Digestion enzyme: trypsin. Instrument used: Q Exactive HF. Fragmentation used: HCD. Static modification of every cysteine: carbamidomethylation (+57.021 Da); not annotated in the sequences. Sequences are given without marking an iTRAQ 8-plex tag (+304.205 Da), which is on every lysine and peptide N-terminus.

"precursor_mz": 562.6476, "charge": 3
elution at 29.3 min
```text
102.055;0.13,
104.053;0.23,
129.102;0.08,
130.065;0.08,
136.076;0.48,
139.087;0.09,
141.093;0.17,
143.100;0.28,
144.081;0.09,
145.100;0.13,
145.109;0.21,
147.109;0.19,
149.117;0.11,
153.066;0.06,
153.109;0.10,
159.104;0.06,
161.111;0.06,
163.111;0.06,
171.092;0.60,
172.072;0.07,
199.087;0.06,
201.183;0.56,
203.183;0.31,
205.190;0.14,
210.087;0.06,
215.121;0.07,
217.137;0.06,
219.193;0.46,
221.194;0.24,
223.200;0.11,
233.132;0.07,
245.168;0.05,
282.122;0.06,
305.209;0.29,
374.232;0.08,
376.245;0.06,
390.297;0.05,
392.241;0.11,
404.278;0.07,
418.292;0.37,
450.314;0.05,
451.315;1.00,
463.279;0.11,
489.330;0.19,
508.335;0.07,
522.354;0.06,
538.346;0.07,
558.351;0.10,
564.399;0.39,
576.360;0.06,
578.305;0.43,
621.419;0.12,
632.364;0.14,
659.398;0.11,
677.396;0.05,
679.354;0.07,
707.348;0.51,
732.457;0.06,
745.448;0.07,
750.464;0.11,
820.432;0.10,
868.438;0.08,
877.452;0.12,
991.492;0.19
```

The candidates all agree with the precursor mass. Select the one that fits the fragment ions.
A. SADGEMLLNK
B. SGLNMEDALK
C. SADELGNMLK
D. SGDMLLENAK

Select C (SADELGNMLK). Matches among the b and y ions: 4 for A, 4 for B, 9 for C and 3 for D.

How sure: 99%
Marked peaks:
- y1 +K, 451.32
- y2 +L, 564.40
- b1 +S, 392.24
- b2 +A, 463.28
- b3 +D, 578.31
- b4 +E, 707.35
- b5 +L, 820.43
- b6 +G, 877.45
- b7 +N, 991.49
- a4, 679.35
- immonium E, 102.06
- immonium M, 104.05
- intact tag, 305.21